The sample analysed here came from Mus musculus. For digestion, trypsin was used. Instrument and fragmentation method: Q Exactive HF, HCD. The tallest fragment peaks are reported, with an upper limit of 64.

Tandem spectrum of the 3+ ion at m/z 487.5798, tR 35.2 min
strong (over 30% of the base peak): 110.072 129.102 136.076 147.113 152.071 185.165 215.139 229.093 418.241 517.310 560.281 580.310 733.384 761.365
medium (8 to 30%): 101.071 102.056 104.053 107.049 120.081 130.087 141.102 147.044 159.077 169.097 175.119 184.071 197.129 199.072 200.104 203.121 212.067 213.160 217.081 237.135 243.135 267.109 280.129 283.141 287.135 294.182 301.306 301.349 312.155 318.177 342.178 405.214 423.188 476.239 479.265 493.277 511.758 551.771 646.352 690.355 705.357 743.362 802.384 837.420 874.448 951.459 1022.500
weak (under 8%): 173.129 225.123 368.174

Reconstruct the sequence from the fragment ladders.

The precursor ion (m/z 487.5798, charge 3+) has a neutral mass of 1459.718 Da.

y series, reading in from the C-terminus, initial value water plus a proton (19.018):
y1 147.113: +128.095 = K
y3 318.177: +171.064 = maybe G + N; order not shown
y? 690.355: +372.178 = tentatively W + W
y? 837.420: +147.065 = F
y? 951.459: +114.039 = N
y? 1022.500: +71.041 = A
End of the y ladder to MH+: 438.22 = an unassigned stretch

b ladder, read from the N-terminal end, beginning with a proton (1.007):
b2 229.093: +228.086 = maybe M + P, or N + N; order not shown
b3 342.178: +113.085 = L/I

From b 342.178, y 1022.500 and the neutral mass: 97.05 = P

From these steps alone: [228.086]LPANF[372.178][171.064]K. I and L are not distinguished.

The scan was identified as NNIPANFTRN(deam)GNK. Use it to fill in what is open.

- NN: calculated 228.086, observed 228.086
- TRN(deam): calculated 372.176, observed 372.178
- GN: calculated 171.064, observed 171.064
Its calculated mass is 1459.717 Da, and the precursor gives 1459.718.

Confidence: probable
Assigned peaks:
147.113 y1+ +K
318.177 y3+ +GN
690.355 y6+ +TRN(deam)
837.420 y7+ +F
951.459 y8+ +N
476.239 y8++
1022.500 y9+ +A
511.758 y9++
560.281 y10++ +P
229.093 b2+ +NN
342.178 b3+ +I
129.102 y1-H2O+
130.087 y1-NH3+
551.771 y10-NH3++
212.067 b2-NH3+
283.141 int PAN
120.081 immonium F